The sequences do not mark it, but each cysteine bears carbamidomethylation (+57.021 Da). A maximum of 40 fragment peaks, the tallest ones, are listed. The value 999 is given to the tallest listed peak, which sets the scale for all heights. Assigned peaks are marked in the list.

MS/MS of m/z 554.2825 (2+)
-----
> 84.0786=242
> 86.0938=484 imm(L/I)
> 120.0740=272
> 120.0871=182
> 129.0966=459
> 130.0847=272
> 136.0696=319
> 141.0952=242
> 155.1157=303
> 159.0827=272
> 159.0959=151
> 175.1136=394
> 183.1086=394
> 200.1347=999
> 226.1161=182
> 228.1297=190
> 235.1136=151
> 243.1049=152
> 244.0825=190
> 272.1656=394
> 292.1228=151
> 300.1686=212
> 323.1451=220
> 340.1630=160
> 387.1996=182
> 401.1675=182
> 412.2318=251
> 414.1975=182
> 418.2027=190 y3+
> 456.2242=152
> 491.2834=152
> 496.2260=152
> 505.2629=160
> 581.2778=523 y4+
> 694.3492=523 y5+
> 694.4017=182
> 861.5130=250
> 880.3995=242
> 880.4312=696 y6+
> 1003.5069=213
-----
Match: NIWIYQDR (prob. 98%)
PTMs: none
Mass error: -0.4 ppm
Share of listed intensity explained: 22%
Protein's organism: Bacillus subtilis
Precursor neutral mass: 1106.550 Da

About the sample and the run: Sample organism: Bacillus subtilis. Experimental condition: extract: phosphopeptide enrichment. For digestion, trypsin was used. Note that the instrument was TripleTOF 5600.